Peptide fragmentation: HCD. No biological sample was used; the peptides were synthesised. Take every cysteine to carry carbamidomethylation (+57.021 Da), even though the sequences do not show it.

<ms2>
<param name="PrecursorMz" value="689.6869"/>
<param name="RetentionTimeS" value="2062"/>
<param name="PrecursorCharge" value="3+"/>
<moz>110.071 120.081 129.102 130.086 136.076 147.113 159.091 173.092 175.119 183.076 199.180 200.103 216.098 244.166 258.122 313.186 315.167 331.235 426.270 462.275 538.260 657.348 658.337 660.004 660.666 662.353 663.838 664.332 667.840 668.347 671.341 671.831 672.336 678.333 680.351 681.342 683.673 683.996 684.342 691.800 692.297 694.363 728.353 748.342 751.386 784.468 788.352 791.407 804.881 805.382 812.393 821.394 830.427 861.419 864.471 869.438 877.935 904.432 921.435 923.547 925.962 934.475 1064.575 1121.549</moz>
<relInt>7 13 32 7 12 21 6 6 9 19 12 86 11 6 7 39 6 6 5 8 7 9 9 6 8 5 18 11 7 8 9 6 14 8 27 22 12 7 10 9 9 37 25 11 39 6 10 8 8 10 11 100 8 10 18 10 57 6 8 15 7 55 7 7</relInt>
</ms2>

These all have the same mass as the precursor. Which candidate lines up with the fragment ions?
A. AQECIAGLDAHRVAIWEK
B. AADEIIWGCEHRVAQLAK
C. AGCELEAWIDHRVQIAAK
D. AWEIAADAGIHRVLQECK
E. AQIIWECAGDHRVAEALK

AQIIWECAGDHRVAEALK, candidate E.

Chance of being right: 99%
Peak labels:
y14^2	821.39
b2	200.10
y15^2	877.94
y16^2	934.48
b3	313.19
y1-18	129.10
y13^2	728.35
y1	147.11
b2-17	183.08
y12^2	663.84
y8	923.55
y14-18^2	812.39
y8^2	462.28
immonium H	110.07
y1-17	130.09
y16-17^2	925.96
immonium W	159.09
y3	331.24
b16^2	904.43
b4	426.27